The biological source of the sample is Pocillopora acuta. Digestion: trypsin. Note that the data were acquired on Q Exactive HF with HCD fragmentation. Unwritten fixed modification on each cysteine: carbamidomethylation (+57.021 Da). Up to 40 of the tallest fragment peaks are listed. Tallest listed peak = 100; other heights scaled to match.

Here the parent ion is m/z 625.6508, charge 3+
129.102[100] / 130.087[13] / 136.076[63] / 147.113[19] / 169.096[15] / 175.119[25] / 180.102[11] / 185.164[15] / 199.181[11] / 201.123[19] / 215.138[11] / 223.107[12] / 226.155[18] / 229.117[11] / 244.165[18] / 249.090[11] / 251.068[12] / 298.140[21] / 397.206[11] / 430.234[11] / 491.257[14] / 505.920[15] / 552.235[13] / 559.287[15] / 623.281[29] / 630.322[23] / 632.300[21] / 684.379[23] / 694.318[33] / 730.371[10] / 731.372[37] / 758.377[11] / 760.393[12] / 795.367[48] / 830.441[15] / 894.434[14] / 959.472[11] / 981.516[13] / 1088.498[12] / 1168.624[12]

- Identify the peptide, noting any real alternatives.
  TM[Oxidation]KPPIPAEVTAATM[Oxidation]ER, almost certain

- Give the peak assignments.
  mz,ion
175.119,y1
249.090,b2
298.140,int PAE
397.206,int PAEV
491.257,b9++
559.287,y5-CH4SO
623.281,y5
630.322,y6-CH4SO
684.379,b6
694.318,y6
731.372,y7-CH4SO
795.367,y7
830.441,y8-CH4SO
894.434,y8

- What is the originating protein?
  Uncharacterized protein (pdam_00013320, A0A3M6UP65, Pocillopora damicornis), residues 77 to 93; the same sequence is also encoded elsewhere (other genes: 1).

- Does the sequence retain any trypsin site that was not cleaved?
  No.

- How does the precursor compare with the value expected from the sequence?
  The calculated m/z is 625.6499, so the error is +1.5 ppm.